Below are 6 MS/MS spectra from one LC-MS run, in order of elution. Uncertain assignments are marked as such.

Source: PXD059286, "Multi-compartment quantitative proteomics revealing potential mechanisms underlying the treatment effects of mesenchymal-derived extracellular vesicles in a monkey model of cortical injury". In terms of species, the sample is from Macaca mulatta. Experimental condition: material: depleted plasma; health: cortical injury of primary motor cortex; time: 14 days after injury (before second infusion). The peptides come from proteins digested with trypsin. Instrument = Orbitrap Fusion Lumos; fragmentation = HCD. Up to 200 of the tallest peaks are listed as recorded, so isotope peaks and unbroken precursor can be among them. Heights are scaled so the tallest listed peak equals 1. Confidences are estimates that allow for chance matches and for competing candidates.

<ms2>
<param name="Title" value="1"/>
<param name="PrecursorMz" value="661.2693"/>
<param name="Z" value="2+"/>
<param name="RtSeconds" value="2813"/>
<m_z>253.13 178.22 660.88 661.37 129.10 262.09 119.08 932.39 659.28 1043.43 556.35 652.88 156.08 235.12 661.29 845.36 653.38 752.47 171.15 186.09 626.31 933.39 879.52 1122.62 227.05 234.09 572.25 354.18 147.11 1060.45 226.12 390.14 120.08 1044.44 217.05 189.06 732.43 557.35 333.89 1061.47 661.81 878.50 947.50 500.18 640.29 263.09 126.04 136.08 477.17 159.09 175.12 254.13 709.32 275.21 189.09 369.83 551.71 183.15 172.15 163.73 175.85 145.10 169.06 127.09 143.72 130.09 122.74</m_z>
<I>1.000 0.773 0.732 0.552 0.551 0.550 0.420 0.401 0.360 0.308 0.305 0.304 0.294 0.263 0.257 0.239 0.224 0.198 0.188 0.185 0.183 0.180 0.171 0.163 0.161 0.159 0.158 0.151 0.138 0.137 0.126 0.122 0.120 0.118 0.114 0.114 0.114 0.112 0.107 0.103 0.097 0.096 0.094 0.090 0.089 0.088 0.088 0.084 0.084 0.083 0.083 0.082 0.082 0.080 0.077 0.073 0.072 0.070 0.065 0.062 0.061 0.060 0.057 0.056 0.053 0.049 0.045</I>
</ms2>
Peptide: TC(+57.02)QSWSSMTPH
Confidence: 99%
Alternative assignments: -
Annotated peaks: y1 = 156.08; immonium W = 159.09; a2 = 234.09; y2-18 = 235.12; y2 = 253.13; y2 iso1 = 254.13; b2 = 262.09; b2 iso1 = 263.09; y3 = 354.18; b3 = 390.14; b4 = 477.17; y5 = 572.25; y6 = 659.28; y7 = 845.36; y8 = 932.39; y9-17 = 1043.43; y9-17 iso1 = 1044.44; y9 = 1060.45

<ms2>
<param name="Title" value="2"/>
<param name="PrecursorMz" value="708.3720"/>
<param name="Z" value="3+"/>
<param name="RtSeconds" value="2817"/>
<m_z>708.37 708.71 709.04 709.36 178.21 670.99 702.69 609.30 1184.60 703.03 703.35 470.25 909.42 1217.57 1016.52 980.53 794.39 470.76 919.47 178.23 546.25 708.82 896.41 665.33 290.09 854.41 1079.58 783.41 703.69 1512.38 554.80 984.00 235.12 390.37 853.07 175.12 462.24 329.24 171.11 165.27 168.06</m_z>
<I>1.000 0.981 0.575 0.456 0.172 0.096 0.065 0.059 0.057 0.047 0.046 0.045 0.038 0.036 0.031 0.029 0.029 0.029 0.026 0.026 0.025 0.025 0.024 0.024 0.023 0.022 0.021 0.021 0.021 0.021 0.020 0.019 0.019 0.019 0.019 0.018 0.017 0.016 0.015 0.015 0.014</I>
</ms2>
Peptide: REEAPSLRPAPP(+15.99)PISGGGYR
Confidence: 20%
Alternative assignments: REEAPSLRPAPPP(+15.99)ISGGGYR - 20%
These differ only in where the modification sits.
Annotated peaks (top candidate): y1 = 175.12; b8^2 = 470.25; b8^2 iso1 = 470.76; p-17^3 = 702.69; p-17^3 iso1 = 703.03; p^3 = 708.37; p^3 iso1 = 708.71; p^3 iso2 = 709.04; b7 = 783.41; y9 = 919.47; y19^2 = 984.00; y10 = 1016.52; y12 = 1184.60

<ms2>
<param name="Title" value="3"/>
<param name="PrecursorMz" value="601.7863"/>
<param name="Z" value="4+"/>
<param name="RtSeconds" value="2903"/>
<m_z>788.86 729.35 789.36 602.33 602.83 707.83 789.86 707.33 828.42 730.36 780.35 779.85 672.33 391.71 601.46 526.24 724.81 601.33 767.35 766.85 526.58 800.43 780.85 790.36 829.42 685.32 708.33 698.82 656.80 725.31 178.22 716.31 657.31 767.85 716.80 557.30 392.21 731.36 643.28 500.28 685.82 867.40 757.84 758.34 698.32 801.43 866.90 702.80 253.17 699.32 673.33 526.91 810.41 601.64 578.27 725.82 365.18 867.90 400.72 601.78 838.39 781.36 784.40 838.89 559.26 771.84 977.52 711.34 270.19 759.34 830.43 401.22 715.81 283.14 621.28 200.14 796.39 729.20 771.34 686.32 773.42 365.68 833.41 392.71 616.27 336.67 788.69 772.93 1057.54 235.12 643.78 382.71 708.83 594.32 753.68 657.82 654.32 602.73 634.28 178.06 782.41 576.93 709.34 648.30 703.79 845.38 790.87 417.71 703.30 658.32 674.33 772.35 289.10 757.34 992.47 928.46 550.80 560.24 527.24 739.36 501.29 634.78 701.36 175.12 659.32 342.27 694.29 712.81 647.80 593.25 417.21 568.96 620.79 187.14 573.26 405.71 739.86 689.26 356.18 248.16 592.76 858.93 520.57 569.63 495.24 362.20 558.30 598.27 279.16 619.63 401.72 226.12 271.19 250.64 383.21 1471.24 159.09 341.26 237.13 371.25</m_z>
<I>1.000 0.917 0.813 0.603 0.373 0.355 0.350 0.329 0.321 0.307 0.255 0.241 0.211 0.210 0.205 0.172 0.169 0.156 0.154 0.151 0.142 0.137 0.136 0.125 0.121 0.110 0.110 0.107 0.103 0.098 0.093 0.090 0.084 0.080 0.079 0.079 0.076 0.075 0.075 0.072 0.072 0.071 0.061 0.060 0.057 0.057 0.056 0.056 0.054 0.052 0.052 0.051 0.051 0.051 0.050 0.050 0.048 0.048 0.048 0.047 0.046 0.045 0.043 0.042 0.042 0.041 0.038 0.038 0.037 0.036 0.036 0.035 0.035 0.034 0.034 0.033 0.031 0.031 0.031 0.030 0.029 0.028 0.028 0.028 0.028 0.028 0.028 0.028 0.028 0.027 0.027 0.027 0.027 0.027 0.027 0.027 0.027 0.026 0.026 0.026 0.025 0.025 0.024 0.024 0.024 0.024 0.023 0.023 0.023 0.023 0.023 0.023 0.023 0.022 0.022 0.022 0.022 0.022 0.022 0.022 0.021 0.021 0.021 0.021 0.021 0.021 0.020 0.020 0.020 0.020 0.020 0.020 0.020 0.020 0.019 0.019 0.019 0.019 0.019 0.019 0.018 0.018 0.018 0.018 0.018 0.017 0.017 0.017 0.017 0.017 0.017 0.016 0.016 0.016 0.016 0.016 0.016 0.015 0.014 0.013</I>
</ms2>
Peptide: LRTEGDGVYTLNNEKQWTNK plus a calcium ion in place of two protons (+37.947 Da), site not determined
Confidence: 90%
Alternative assignments: -
Annotated peaks: immonium W = 159.09; b4^2 = 250.64; b2-17 = 253.17; b2 = 270.19; b2 iso1 = 271.19; b5^2 = 279.16; b6^2 = 336.67; b7-18^2 = 356.18; y3 = 362.20; b7^2 = 365.18; b7^2 iso1 = 365.68; b3 = 371.25; b8-18^2 = 405.71; b4 = 500.28; b4 iso1 = 501.29; y12^3 = 526.24; y12^3 iso1 = 526.58; y12^3 iso2 = 526.91; y12^3 iso3 = 527.24; b5 = 557.30; b5 iso1 = 558.30; b15^3 = 576.93; y14^3 = 578.27; p^4 = 601.78; b16^3 = 619.63; y10-18^2 = 647.80; y10-18^2 iso1 = 648.30; b6-18 = 654.32; y10^2 = 656.80; y10^2 iso1 = 657.31; b6 = 672.33; b6 iso1 = 673.33; b6 iso2 = 674.33; y11-18^2 = 698.32; y11-17^2 = 698.82; y11-17^2 iso1 = 699.32; a7 = 701.36; y11^2 = 707.33; y11^2 iso1 = 707.83; y11^2 iso2 = 708.33; y11^2 iso3 = 708.83; b7-18 = 711.34; b7 = 729.35; b7 iso1 = 730.36; b7 iso2 = 731.36; y12-18^2 = 779.85; y12-17^2 = 780.35; y12-17^2 iso1 = 780.85; y12^2 = 788.86; y12^2 iso1 = 789.36; y12^2 iso2 = 789.86; y12^2 iso3 = 790.36; a8 = 800.43; a8 iso1 = 801.43; b8-18 = 810.41; b8 = 828.42; b8 iso1 = 829.42; b8 iso2 = 830.43; y13^2 = 838.39; y13^2 iso1 = 838.89; y14^2 = 866.90; y14^2 iso1 = 867.40; y14^2 iso2 = 867.90

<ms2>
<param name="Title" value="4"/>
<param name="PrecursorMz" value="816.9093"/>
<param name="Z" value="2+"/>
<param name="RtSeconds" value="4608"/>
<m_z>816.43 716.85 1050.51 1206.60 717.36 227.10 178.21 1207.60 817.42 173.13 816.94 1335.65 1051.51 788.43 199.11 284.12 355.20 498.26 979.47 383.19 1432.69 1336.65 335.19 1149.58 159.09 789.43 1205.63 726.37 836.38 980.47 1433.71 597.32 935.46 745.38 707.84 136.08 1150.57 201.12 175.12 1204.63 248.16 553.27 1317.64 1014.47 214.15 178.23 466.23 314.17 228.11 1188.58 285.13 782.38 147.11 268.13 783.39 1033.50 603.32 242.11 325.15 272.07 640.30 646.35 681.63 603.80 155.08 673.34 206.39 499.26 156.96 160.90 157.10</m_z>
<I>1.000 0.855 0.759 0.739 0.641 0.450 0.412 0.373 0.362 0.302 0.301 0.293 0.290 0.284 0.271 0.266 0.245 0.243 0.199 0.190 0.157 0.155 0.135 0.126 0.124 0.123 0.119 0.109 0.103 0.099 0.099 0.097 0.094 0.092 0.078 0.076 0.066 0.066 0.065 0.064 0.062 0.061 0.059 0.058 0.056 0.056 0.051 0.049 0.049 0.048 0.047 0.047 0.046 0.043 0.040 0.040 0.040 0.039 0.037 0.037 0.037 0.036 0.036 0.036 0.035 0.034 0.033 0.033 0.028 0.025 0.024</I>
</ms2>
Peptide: SLPEGVAN(-17.03)GVEVYSTK
Confidence: 70%
Alternative assignments: -
Annotated peaks: immonium Y = 136.08; y1 = 147.11; internal-GV = 157.10; a2 = 173.13; internal-PE-28 = 199.11; b2 = 201.12; internal-PE = 227.10; internal-PE iso1 = 228.11; y2 = 248.16; internal-VAN(-17.03) = 268.13; internal-PEG = 284.12; internal-PEG iso1 = 285.13; internal-GVAN(-17.03) = 325.15; y3 = 335.19; internal-PEGV = 383.19; b5-18 = 466.23; y4 = 498.26; y4 iso1 = 499.26; y5 = 597.32; y12^2 = 603.80; y14-18^2 = 707.84; y14^2 = 716.85; y14^2 iso1 = 717.36; y6 = 726.37; y9 = 979.47; y9 iso1 = 980.47; y10 = 1050.51; y10 iso1 = 1051.51; y11 = 1149.58; y11 iso1 = 1150.57; y12-18 = 1188.58; y12 = 1206.60; y12 iso1 = 1207.60; y13-18 = 1317.64; y13 = 1335.65; y13 iso1 = 1336.65; y14 = 1432.69; y14 iso1 = 1433.71

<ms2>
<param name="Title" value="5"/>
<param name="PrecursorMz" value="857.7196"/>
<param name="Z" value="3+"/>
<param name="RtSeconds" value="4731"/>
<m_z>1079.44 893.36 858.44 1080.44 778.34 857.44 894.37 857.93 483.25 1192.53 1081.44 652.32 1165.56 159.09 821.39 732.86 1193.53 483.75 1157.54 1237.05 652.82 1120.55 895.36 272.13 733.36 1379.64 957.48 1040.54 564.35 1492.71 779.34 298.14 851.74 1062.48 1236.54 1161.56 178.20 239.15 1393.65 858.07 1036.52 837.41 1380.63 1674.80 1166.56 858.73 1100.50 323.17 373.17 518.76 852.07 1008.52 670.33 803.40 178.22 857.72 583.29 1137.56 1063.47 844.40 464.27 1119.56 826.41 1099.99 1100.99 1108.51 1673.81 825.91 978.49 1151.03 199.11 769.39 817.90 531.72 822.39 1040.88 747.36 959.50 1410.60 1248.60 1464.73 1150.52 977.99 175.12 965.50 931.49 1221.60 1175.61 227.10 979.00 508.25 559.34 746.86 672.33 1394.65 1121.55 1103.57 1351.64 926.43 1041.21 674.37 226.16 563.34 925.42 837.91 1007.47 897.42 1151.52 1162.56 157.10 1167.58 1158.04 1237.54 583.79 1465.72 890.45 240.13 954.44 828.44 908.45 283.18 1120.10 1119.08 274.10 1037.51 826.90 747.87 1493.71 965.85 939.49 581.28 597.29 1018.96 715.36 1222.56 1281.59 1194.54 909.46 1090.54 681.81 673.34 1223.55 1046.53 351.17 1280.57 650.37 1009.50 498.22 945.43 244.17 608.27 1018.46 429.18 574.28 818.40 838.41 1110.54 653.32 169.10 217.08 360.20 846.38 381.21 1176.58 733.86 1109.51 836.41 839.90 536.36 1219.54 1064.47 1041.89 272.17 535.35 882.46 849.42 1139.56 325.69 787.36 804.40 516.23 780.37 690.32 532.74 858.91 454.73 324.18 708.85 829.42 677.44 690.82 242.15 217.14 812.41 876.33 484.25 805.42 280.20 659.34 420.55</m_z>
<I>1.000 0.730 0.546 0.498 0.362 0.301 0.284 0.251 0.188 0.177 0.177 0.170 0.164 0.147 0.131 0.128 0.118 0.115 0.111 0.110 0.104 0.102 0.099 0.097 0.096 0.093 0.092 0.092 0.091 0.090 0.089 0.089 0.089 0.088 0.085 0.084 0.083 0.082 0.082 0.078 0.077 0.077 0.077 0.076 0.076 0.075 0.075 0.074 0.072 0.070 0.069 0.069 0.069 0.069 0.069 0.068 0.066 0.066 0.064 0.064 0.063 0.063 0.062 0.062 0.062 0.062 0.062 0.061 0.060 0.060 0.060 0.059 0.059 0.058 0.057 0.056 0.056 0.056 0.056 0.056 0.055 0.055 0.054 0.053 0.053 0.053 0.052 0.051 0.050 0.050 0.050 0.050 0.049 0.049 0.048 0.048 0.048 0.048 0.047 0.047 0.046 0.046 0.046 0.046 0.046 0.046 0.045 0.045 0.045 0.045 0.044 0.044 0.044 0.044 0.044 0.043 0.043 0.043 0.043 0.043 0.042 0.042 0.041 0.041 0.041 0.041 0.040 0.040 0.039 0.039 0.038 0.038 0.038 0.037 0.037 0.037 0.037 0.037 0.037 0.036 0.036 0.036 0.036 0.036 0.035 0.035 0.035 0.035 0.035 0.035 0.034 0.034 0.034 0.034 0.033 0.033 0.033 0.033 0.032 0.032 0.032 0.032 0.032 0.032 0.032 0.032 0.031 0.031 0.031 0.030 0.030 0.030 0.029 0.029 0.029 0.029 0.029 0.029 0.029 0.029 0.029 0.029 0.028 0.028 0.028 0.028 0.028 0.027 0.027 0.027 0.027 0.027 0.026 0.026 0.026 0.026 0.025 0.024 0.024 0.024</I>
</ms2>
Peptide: none found

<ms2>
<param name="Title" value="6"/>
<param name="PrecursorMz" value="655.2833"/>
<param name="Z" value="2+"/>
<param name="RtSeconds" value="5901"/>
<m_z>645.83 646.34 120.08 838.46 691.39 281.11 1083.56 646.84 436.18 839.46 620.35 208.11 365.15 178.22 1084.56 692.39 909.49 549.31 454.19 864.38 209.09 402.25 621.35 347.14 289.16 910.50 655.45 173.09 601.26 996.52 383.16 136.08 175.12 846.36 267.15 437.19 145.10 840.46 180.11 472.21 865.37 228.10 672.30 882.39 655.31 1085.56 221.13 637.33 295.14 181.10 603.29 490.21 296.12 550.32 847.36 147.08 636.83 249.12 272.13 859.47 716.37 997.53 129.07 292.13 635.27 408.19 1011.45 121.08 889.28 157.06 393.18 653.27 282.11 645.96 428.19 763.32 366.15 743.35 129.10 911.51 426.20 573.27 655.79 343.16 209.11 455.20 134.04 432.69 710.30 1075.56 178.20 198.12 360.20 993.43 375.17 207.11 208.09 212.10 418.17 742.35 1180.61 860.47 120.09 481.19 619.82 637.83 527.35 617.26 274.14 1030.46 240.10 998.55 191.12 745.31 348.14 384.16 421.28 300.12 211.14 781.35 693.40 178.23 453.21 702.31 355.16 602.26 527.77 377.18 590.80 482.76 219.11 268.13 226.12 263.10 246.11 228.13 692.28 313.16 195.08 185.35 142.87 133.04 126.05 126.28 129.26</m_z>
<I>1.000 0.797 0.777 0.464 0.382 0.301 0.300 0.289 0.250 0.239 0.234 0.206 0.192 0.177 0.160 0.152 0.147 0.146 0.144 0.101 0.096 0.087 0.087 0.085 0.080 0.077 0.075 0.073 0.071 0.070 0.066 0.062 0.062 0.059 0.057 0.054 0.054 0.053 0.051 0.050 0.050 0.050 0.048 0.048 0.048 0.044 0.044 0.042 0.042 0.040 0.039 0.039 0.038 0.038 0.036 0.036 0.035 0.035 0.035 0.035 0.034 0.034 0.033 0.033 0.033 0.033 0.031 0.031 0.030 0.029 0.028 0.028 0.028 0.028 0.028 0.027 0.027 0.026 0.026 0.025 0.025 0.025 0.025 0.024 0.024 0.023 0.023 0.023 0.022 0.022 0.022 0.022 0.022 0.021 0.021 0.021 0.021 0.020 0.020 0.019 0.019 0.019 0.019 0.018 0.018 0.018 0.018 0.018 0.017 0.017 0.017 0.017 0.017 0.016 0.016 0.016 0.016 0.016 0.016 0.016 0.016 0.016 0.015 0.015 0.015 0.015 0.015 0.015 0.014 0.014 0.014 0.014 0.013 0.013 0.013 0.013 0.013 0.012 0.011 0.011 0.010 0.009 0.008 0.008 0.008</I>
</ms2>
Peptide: TATSEYQTFFD
Confidence: 95%
Alternative assignments: -
Annotated peaks: immonium F = 120.08; immonium F iso1 = 121.08; y1 = 134.04; immonium Y = 136.08; a2 = 145.10; b2 = 173.09; y2-18 = 263.10; b3 = 274.14; y2 = 281.11; y2 iso1 = 282.11; b4-18 = 343.16; internal-YQT-18 = 375.17; internal-QTF = 377.18; internal-YQT = 393.18; y3 = 428.19; b5-18 = 472.21; internal-TSEY = 481.19; b5 = 490.21; b6-18 = 635.27; b6 = 653.27; b7-18 = 763.32; b8-18 = 864.38; b8 = 882.39; b9-18 = 1011.45